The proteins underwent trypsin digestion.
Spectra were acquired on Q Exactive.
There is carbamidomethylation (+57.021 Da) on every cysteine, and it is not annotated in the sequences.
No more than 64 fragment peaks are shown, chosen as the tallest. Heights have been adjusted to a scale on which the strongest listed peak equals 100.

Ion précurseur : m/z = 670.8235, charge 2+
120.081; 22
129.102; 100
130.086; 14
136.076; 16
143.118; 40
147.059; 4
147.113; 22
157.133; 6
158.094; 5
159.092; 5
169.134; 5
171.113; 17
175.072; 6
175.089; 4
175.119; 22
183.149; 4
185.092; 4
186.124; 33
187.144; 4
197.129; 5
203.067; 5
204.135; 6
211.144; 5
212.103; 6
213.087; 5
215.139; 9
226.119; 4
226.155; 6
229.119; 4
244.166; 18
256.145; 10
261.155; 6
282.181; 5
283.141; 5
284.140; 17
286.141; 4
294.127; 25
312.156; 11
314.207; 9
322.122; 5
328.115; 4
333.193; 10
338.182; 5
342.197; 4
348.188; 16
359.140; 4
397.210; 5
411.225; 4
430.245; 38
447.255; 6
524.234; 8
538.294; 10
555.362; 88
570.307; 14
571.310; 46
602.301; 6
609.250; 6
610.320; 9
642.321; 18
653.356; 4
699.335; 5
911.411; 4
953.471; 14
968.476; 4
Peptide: DSGKPVDPDPWK (0.90)
Error: -6.2 ppm
Marked peaks:
  147.113 y1
  333.193 y2
  430.245 y3
  642.321 y5
  953.471 y8
  203.067 b2
  699.335 b7
  911.411 b9
  129.102 y1-18
  130.086 y1-17
  284.140 b6-17^2+
  175.072 a2
  159.092 Imm-W